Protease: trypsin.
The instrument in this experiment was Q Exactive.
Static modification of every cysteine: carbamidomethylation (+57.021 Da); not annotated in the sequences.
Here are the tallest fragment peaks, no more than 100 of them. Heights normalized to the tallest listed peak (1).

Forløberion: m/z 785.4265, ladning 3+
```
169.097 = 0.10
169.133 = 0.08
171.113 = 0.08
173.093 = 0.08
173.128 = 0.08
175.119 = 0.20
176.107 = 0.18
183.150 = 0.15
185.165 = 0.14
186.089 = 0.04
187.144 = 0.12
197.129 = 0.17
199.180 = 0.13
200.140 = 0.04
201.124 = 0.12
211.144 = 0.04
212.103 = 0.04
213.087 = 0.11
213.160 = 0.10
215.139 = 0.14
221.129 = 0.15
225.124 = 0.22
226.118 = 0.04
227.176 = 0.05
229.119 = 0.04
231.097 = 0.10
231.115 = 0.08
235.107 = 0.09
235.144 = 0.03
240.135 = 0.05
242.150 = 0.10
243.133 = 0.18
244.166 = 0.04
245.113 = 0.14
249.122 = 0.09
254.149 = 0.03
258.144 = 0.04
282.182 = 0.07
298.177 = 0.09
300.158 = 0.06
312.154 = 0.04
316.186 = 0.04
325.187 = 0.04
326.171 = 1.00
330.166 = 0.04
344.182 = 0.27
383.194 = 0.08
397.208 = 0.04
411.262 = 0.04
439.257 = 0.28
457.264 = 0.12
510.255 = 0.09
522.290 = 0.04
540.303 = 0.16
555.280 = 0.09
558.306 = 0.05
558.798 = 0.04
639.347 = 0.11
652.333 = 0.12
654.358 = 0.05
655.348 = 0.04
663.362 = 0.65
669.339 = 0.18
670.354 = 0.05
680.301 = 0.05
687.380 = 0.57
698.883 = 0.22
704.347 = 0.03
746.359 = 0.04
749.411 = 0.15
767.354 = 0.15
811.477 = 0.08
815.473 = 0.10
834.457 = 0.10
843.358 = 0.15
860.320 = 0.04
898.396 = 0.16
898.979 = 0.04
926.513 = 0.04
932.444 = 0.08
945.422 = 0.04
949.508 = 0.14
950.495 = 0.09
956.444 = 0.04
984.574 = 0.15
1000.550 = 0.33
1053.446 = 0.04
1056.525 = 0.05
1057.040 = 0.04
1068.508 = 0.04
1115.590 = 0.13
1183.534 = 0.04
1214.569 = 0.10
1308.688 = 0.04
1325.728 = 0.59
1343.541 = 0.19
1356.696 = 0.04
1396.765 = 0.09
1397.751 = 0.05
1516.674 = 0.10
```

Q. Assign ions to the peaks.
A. b3-H2O at 326.17; y13++ at 663.36; y13 at 1325.73; y7 at 687.38; y10 at 1000.55; b4-H2O at 439.26; b3 at 344.18; y14++ at 698.88; b2-H2O at 225.12; y1 at 175.12; b2 at 243.13; b6-H2O at 669.34; b5-H2O at 540.30; y15++ at 749.41; PI-CO internal at 183.15; y19++ at 949.51; a2 at 215.14; y11 at 1115.59; b4 at 457.26; EV-CO internal at 201.12; TE-H2O internal at 213.09; PIDGQK internal at 639.35; b16++ at 834.46; TE internal at 231.10; AP internal at 169.10; y8 at 815.47; y14 at 1396.77; VA internal at 171.11; AT internal at 173.09; PIDG internal at 383.19; API internal at 282.18; EVA internal at 300.16; y13-H2O++ at 654.36; b5 at 558.31; SGL-H2O internal at 240.14; y7-NH3 at 670.35; TEV-H2O internal at 312.15; SGL internal at 258.14; a3 at 316.19; APID internal at 397.21; EV internal at 229.12; PI internal at 211.14; GQ internal at 186.09; y9-NH3 at 926.51; TEV internal at 330.17; y18++ at 898.98; y13-NH3 at 1308.69

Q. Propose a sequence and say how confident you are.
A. {"[Acetyl]-SLTITEVATAPIDGQKPGTSGLR": "99%"}

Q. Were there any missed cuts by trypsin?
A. No site was missed.

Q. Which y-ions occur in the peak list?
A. y1, y7, y8, y10, y11, y13, y14, y15, y18 and y19.

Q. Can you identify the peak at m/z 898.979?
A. m/z 898.979 represents y18++, namely the last 18 residues (EVATAPIDGQKPGTSGLR), charge 2+.